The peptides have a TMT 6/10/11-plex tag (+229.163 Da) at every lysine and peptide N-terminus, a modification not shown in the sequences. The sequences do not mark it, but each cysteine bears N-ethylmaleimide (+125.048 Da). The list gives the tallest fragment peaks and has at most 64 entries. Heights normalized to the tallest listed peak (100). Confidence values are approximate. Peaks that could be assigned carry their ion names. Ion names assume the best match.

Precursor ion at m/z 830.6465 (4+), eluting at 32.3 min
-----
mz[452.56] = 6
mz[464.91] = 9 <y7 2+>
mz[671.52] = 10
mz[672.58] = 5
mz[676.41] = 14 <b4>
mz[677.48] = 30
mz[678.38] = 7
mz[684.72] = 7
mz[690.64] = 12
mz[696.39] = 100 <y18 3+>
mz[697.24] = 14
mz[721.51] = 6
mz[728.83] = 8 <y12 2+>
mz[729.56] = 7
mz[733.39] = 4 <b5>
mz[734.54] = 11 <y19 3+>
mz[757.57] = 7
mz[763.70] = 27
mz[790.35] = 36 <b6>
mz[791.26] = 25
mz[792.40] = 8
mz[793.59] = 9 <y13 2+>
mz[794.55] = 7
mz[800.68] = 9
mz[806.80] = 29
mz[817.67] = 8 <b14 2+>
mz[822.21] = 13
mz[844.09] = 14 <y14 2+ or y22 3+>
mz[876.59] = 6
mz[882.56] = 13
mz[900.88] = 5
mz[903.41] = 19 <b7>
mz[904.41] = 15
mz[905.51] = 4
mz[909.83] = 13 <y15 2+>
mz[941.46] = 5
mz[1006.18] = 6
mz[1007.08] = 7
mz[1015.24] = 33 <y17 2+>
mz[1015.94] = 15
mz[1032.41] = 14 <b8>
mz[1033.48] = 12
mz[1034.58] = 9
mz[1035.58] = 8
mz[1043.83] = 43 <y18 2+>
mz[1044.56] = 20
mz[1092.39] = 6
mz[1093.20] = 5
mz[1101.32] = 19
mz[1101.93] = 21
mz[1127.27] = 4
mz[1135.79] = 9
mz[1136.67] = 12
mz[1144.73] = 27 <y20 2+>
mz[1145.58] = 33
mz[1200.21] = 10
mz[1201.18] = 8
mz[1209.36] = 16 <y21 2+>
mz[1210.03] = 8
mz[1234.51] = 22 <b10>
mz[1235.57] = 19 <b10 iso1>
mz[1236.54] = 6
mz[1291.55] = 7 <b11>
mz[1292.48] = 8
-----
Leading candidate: TVMDGGLESDGPNMTENGLEDESRPQRR
ID confidence: secure, 99%
Mods: only the fixed ones
Chemical formula: C130[13C]4H220N41[15N]O52S2
Bond coverage: 13 of 27
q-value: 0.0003
Protein: FMR1 autosomal homolog 2 (Fxr2, A0A991EKZ2)
Observed mass: 3318.557 Da
Order taken from the database: T1-D4, P12-N13, N17-D21, E22-R28

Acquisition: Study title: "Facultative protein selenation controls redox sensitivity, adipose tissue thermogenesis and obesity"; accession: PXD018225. In terms of species, the sample is from Mus musculus. Protease for the digest: trypsin. Spectra were recorded on LTQ Orbitrap Velos using CID fragmentation. Expect fragment mass errors of up to 0.5 m/z.